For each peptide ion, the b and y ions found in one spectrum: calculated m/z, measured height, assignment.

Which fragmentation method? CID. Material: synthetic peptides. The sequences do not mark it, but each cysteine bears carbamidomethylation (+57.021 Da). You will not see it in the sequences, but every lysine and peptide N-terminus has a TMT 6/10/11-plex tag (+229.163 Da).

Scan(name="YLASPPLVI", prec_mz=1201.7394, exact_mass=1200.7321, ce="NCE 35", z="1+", m_z=[664.387, 1070.645, 538.360, 577.355, 971.576, 506.318, 393.234, 625.392, 441.307, 761.440, 809.513], intensity=[100, 91, 57, 39, 34, 23, 11, 3, 2, 2, 2], assignment=["b4+", "b8+", "y5+", "b3+", "b7+", "b2+", "b1+", "y6+", "y4+", "b5+", "y8+"])

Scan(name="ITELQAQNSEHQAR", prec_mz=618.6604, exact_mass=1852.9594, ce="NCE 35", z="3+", m_z=[573.345, 841.391, 686.429, 814.487, 727.348, 511.274, 520.747, 885.524, 343.254, 374.215, 640.316, 1040.487, 969.450, 740.883, 804.913, 421.199, 840.431, 641.318, 1013.583, 246.156, 584.776, 756.363, 256.140, 444.302, 485.228, 364.178, 1343.700, 320.662, 1127.626, 175.119, 705.840, 1168.545, 1214.658], intensity=[100, 85, 62, 62, 56, 46, 37, 34, 28, 26, 25, 24, 23, 20, 20, 17, 17, 16, 15, 12, 10, 10, 9, 9, 9, 8, 6, 3, 3, 2, 2, 1, 1], assignment=["b3+", "y7+", "b4+", "b5+", "y6+", "y4+", "y9++", "b6+", "b1+", "y3+", "y5+", "y9+", "y8+", "b11++", "b12++", "y7++", "b13++", "y11++", "b7+", "y2+", "y10++", "y13++", "y4++", "b2+", "y8++", "y6++", "b10+", "y5++", "b8+", "y1+", "y12++", "y10+", "b9+"])

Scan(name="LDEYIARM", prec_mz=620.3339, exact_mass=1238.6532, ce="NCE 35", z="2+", m_z=[458.281, 782.387, 545.808, 587.324, 863.471, 750.387, 653.344, 934.508, 897.413, 343.254, 490.281, 377.197, 245.644, 306.159, 1090.609, 449.210], intensity=[100, 94, 80, 55, 50, 44, 41, 32, 26, 17, 10, 6, 2, 2, 2, 1], assignment=["b2+", "y6+", "b7++", "b3+", "b5+", "b4+", "y5+", "b6+", "y7+", "b1+", "y4+", "y3+", "y4++", "y2+", "b7+", "y7++"])